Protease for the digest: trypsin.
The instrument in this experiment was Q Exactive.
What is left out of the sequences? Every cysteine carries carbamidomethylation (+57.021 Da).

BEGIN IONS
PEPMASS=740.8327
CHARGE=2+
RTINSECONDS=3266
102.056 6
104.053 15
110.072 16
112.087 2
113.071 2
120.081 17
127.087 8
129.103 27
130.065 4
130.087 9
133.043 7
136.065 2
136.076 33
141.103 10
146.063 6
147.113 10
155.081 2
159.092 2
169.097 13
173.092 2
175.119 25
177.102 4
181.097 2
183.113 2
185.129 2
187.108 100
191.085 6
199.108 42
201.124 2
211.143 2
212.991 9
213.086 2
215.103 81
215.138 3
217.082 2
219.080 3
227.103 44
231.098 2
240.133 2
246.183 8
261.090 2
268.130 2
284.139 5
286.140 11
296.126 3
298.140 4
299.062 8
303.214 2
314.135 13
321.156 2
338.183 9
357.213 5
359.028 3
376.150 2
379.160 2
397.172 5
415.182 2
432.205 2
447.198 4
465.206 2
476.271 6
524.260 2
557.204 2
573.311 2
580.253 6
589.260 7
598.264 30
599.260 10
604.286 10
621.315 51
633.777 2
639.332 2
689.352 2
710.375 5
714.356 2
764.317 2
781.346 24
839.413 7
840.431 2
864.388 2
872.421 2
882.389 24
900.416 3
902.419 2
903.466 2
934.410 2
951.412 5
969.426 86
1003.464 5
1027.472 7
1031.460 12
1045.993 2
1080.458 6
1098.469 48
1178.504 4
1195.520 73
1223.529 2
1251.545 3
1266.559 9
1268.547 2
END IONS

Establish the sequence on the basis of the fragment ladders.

The precursor m/z of 740.8327 at charge 2+ translates to a neutral mass of 1479.651 Da.

Here is the y series, read from the C-terminus and starting from water plus a proton (19.018):
y1 175.119: +156.101 = R
y2 338.183: +163.064 = Y
y3 524.260: +186.077 = W
y4 621.315: +97.055 = P
y5 781.346: +160.031 = C(+57.02)
y6 882.389: +101.043 = T
y7 969.426: +87.037 = S
y8 1098.469: +129.043 = E
y9 1195.520: +97.051 = P
y10 1266.559: +71.039 = A
Delta mass, final y ion to intact peptide (MH+): 214.10 = a mass that would fit D + V

b ladder from the N-terminus, baseline proton = 1.007:
b2 215.103: +214.096 = a mass that would fit D + V
b3 286.140: +71.037 = A

Putting the steps together: <214.096>APESTCPWYR. This is not a full sequence.

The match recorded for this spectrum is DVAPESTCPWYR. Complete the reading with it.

214.096 = DV (calculated 214.095)
The peptide's calculated mass is 1479.645 Da.

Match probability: 99%
Labelled peaks:
- imm. E, 102.06
- imm. R-NH3, 112.09
- imm. C(cam), 133.04
- imm. Y, 136.08
- internal-AP-CO, 141.10
- imm. W, 159.09
- internal-AP, 169.10
- y1, 175.12
- a2, 187.11
- internal-PE-CO, 199.11
- b2, 215.10
- internal-ES, 217.08
- internal-PE, 227.10
- b3-H2O, 268.13
- internal-PW, 284.14
- b3, 286.14
- internal-PES-H2O, 296.13
- internal-APE, 298.14
- internal-PES, 314.14
- y2-NH3, 321.16
- y2, 338.18
- internal-PEST, 415.18
- y3, 524.26
- y9-H2O 2+, 589.26
- y9 2+, 598.26
- y4-NH3, 604.29
- y4, 621.32
- y10 2+, 633.78
- y5-NH3, 764.32
- y5, 781.35
- y6-H2O, 864.39
- y6, 882.39
- y7-H2O, 951.41
- y7, 969.43
- y8-H2O, 1080.46
- y8, 1098.47
- y9-NH3, 1178.50
- y9, 1195.52
- y10, 1266.56